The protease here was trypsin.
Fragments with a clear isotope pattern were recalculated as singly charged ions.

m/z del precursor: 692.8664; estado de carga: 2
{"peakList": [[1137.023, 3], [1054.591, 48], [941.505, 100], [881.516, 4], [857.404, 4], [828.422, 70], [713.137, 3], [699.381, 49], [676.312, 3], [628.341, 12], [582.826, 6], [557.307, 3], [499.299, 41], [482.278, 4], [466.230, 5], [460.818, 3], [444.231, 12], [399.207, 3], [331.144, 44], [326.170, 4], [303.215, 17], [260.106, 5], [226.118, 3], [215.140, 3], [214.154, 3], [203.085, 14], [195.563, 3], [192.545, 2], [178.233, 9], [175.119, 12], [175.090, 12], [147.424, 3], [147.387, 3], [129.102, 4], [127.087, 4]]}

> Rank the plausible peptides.
AMQILEAEPQVR
Confidence: 99%

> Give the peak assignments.
a(2)+ = 175.09 | y(1)+ = 175.12 | b(2)+ = 203.09 | internal-PQ = 226.12 | internal-MQ = 260.11 | b(3)+ = 331.14 | b(4)+ = 444.23 | y(4)-NH3+ = 482.28 | y(4)+ = 499.30 | b(5)+ = 557.31 | y(10)-H2O++ = 582.83 | y(5)+ = 628.34 | y(6)+ = 699.38 | y(7)+ = 828.42 | y(8)+ = 941.51 | y(9)+ = 1054.59